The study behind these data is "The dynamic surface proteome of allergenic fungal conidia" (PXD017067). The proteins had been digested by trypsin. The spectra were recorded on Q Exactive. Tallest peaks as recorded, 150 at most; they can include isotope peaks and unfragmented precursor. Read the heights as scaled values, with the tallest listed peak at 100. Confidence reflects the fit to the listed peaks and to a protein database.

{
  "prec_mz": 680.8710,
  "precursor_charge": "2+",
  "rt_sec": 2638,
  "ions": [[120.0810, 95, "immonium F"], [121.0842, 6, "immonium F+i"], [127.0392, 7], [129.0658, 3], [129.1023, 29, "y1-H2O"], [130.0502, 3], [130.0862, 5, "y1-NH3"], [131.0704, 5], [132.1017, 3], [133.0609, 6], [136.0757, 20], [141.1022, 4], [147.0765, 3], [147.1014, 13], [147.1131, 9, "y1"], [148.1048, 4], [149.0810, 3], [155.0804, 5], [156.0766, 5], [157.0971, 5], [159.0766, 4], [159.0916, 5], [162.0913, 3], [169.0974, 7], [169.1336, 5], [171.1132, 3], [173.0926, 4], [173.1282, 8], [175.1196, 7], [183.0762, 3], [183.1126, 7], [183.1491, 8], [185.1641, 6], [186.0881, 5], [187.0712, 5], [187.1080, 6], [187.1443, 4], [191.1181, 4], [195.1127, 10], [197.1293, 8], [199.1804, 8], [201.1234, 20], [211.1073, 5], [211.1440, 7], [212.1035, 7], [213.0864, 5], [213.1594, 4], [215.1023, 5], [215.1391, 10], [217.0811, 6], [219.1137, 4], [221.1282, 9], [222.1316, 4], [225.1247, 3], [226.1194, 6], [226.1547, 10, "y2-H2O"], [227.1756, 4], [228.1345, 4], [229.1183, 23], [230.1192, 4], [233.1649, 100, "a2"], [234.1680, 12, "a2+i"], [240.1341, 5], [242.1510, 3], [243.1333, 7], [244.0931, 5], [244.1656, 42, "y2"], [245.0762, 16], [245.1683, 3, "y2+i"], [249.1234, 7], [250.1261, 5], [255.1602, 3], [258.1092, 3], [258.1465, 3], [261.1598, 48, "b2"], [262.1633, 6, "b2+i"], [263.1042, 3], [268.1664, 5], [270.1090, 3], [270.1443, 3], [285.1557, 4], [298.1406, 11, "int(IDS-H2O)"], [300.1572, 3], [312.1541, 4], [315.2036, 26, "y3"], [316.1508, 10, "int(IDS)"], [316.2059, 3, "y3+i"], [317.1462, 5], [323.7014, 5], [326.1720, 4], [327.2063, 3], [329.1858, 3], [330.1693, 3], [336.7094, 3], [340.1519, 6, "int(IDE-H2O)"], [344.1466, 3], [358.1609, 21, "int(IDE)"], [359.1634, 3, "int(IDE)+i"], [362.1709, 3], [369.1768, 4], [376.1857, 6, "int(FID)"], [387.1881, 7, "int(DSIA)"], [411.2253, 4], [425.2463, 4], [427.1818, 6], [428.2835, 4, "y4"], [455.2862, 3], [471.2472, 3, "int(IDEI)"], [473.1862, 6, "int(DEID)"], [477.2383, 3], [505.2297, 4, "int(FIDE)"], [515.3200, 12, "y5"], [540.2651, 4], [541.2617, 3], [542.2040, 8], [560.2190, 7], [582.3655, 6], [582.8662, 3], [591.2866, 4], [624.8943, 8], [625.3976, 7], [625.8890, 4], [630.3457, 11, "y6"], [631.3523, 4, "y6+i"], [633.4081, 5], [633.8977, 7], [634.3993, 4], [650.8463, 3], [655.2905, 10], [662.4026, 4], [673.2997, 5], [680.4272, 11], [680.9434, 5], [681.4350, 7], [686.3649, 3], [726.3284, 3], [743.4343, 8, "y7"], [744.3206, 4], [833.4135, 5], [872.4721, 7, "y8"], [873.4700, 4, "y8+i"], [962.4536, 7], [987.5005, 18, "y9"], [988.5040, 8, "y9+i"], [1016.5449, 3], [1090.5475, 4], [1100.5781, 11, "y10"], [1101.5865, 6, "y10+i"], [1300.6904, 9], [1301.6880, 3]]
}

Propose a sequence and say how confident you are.
IFIDEIDSIAPK
Estimated probability: 0.99

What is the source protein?
AAA ATPase (AA0117_g7251, A0A177DV76, Alternaria alternata), residues 318 to 329 (shared; other genes: 3).

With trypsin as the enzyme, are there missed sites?
No.